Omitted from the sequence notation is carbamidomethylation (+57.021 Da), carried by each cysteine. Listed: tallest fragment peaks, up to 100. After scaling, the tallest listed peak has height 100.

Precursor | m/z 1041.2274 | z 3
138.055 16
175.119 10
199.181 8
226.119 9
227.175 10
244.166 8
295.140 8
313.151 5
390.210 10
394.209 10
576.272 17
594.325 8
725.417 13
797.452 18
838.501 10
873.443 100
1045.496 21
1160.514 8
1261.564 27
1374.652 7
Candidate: ANKQELLPAGSVSLIILLTDGDPTVGETNR [90%]
PTMs: none; Error: -2.0 ppm; Bonds covered: 9 of 29; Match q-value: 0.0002; Measured neutral mass: 3120.660 Da; Order taken from the database: A1-L7, P8-L17, G21-D22, P23-V25, G26-E27, T28-N29
What each peak is:
175.119	y1
199.181	internal LL-CO
226.119	internal PAG
227.175	internal LL
313.151	internal PAGS
390.210	y3
576.272	y5
797.452	b7
873.443	y8
1045.496	y10
1160.514	y11
1261.564	y12
1374.652	y13

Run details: The sample was obtained from Equus caballus. Recorded for this sample: material: synovial fluid; health: osteochondrosis; extract: ProteoMiner low-abundance protein enrichment, on-bead tryptic digest. Enzyme: trypsin. Instrument = Q Exactive.